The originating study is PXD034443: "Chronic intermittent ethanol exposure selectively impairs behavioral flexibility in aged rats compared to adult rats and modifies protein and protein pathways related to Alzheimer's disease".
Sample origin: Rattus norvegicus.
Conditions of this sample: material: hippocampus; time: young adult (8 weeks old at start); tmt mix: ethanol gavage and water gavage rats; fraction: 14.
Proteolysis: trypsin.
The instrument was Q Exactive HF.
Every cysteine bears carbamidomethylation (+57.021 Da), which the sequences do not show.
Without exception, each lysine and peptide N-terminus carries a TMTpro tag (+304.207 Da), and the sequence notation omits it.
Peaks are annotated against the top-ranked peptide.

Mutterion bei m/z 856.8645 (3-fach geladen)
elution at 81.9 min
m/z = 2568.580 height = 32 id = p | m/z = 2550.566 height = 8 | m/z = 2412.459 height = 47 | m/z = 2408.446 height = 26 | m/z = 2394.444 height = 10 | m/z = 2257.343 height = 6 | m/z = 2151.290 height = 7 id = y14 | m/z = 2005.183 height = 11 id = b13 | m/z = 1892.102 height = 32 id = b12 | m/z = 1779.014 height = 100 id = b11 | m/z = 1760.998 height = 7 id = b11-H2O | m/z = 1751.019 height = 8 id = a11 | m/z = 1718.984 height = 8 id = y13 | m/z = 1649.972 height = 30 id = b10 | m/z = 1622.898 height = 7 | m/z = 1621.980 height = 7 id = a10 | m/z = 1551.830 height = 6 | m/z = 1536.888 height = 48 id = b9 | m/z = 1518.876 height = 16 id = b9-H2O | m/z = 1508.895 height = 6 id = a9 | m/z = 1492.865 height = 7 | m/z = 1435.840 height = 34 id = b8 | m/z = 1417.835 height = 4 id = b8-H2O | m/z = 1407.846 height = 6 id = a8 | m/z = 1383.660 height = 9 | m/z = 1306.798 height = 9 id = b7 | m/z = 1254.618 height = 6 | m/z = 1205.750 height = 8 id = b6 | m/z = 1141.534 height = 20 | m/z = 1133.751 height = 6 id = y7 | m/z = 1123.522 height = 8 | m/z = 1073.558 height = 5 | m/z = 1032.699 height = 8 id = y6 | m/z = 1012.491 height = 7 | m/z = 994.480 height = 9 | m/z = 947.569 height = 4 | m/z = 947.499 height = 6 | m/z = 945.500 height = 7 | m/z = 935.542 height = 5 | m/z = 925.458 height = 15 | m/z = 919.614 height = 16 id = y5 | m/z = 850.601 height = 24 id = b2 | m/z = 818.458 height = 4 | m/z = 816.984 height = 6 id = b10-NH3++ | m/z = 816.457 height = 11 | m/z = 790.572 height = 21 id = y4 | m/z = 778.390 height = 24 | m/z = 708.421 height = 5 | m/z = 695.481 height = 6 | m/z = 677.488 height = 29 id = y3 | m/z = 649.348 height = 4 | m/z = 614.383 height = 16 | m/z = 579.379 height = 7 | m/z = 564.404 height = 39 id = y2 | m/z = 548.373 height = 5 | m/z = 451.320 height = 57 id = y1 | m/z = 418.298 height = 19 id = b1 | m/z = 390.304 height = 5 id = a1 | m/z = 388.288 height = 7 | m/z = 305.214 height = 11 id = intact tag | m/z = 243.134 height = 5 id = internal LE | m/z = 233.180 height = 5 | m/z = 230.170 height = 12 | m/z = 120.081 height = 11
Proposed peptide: IKPSGNTETLELLLK
Confidence: 0.99
Mods: only the fixed ones
Chemical formula: C98[13C]21H205N21[15N]6O33
Calculated mass: 2567.5720 Da
Matched intensity: 65%
Observed mass: 2567.572 Da